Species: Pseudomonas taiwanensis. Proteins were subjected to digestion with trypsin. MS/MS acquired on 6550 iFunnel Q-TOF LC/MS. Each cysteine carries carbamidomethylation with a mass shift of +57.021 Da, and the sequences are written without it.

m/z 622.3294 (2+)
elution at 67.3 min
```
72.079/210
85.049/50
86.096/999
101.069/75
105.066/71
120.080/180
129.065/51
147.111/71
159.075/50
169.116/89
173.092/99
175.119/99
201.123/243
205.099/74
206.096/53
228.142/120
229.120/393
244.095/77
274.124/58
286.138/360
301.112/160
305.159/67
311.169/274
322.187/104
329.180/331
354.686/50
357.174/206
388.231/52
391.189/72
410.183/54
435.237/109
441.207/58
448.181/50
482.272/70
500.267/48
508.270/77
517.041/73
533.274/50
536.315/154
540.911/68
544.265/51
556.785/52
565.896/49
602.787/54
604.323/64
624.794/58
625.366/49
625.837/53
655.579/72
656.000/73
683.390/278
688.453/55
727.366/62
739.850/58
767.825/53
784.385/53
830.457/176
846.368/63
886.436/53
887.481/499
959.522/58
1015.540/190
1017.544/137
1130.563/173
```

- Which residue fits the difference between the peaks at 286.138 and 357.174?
  Observed 71.036, residue mass 71.037, matched to alanine (A).

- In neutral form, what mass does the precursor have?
  (m/z − 1.00728) × 2 = 1242.644 Da.

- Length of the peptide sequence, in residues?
  11 amino acid residues.

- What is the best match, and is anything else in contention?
  LDGAGFFTIFR
Estimated confidence: 0.90
Close rivals: none close

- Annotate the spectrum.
  86.096 -> immonium L/I | 101.069 -> internal GA-CO | 120.080 -> immonium F | 129.065 -> internal GA | 175.119 -> y1 | 201.123 -> a2 | 205.099 -> internal GF | 229.120 -> b2 | 244.095 -> internal DGA | 286.138 -> b3 | 301.112 -> internal DGAG | 305.159 -> y2-NH3 | 322.187 -> y2 | 329.180 -> a4 | 357.174 -> b4 | 435.237 -> y7-H2O^2 | 508.270 -> y9^2 | 536.315 -> y4 | 556.785 -> y10-H2O^2 | 683.390 -> y5 | 830.457 -> y6 | 887.481 -> y7 | 1015.540 -> y9 | 1130.563 -> y10

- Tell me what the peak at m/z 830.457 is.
  The ion y6 gives the peak at m/z 830.457; it corresponds to the last 6 residues (FFTIFR), charge 1+.

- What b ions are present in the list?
  b2, b3 and b4.

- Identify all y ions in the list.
  y1, y2, y4, y5, y6, y7, y9 and y10.